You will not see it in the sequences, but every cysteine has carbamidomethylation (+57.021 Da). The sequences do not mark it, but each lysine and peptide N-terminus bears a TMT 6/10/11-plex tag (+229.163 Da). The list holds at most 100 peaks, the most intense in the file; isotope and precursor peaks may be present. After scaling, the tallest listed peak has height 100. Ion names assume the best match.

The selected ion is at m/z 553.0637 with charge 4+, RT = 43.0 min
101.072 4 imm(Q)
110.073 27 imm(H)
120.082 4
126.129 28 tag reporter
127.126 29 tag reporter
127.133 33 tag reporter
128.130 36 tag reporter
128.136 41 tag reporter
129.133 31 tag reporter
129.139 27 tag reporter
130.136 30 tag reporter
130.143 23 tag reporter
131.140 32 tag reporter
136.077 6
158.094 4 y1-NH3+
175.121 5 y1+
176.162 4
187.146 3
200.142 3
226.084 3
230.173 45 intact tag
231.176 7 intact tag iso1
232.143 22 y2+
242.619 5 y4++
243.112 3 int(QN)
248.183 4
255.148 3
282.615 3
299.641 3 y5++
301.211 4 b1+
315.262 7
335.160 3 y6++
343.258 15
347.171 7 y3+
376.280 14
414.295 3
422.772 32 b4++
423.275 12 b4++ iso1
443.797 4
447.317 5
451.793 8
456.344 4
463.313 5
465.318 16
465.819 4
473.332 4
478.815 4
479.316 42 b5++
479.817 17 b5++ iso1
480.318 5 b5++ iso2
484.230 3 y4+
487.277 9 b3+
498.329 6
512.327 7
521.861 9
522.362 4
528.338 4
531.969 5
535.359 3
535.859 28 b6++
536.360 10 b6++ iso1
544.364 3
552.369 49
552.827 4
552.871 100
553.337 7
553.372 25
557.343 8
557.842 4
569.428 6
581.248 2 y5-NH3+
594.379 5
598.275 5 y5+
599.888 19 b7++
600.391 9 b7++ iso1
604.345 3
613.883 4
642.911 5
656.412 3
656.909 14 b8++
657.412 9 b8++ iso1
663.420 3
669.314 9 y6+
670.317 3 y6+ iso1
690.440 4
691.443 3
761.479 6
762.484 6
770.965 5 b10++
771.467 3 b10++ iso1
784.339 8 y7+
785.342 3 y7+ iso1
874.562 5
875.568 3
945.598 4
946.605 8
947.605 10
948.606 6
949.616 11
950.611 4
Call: AADKLIQNLDANHDGR
Match probability: 0.99
Modifications: only the fixed ones
Elemental formula: C88[13C]8H159N27[15N]2O30
Mass error: +10.9 ppm
Explained intensity: 60%
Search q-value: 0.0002
Protein: Protein S100-A16 (S100a16, Q9D708)
Position in protein: 58-73
Measured neutral mass: 2208.226 Da
Order taken from the database: A2-D3

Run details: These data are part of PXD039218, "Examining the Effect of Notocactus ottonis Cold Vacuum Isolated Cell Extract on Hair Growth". Sample details: organism: Mus musculus; material: skin; treatment: vehicle (propylene glycol, ethanol, water); time: 1 week; fraction: 4. The protease used was trypsin. Acquisition: HCD on Q Exactive.